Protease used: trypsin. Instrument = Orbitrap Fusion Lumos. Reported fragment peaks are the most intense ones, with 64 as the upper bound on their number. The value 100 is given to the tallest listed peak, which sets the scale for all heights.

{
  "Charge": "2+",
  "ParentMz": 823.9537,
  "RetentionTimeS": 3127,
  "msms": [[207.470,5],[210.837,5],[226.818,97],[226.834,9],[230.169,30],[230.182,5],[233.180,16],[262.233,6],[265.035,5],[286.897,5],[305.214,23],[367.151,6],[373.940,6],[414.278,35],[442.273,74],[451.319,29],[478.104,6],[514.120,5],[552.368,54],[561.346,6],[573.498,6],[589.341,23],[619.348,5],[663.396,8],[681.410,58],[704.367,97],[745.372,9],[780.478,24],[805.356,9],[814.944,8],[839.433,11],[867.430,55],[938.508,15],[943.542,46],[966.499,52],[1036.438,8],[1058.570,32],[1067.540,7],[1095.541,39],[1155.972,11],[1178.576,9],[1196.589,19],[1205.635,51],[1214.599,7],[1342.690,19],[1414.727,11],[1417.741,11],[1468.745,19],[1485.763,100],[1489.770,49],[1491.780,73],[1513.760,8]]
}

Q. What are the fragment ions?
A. {"cleaved tag": 305.214, "a1": 414.278, "b1": 442.273, "y1": 451.319, "y2": 552.368, "a2": 561.346, "b2": 589.341, "y3-H2O": 663.396, "y3": 681.410, "b3": 704.367, "y4": 780.478, "p-H2O(2+)": 814.944, "a4": 839.433, "b4": 867.430, "a5": 938.508, "y5": 943.542, "b5": 966.499, "y6": 1058.570, "a6": 1067.540, "b6": 1095.541, "b7-H2O": 1178.576, "b7": 1196.589, "y7": 1205.635}

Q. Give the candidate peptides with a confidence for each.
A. (+304.21)-HFDYVETK(+304.21)
ID confidence: firm